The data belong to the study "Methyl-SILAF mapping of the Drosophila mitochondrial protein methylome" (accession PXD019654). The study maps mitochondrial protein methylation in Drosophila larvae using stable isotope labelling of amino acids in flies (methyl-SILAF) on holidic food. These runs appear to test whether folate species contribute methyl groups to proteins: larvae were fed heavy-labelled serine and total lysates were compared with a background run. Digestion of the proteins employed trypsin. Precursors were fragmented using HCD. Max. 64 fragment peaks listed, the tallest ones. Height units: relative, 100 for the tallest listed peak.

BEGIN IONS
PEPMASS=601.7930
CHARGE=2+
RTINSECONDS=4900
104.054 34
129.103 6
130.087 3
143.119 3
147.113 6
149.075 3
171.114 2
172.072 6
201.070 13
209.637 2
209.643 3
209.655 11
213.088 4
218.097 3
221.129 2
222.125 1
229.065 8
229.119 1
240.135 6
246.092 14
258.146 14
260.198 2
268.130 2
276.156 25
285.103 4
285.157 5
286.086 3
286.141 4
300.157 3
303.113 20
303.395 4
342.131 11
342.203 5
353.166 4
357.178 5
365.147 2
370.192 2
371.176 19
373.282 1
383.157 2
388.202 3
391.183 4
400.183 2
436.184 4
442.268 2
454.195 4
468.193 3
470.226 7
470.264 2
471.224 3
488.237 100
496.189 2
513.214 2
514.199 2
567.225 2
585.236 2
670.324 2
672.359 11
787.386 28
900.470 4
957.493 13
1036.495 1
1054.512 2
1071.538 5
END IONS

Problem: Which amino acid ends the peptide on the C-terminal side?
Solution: The residue is lysine (K).

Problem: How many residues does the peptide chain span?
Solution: It has 11 residues.

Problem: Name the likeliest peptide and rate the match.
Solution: MNGLDAIPDEK - 99%

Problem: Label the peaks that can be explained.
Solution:
147.113 y1+
276.156 y2+
391.183 y3+
488.237 y4+
672.359 y6+
787.386 y7+
900.470 y8+
957.493 y9+
1071.538 y10+
246.092 b2+
303.113 b3+
129.103 y1-H2O+
130.087 y1-NH3+
258.146 y2-H2O+
470.226 y4-H2O+
1054.512 y10-NH3+
229.065 b2-NH3+
285.103 b3-H2O+
286.086 b3-NH3+
513.214 b5-H2O+
514.199 b5-NH3+
585.236 b6-NH3+
218.097 a2+
143.119 internal GL-CO
171.114 internal GL
172.072 internal NG
213.088 internal PD
229.119 internal LD
285.157 internal NGL
286.141 internal GLD
300.157 internal LDA
342.131 internal PDE
357.178 internal GLDA
400.183 internal NGLD
104.054 Imm-M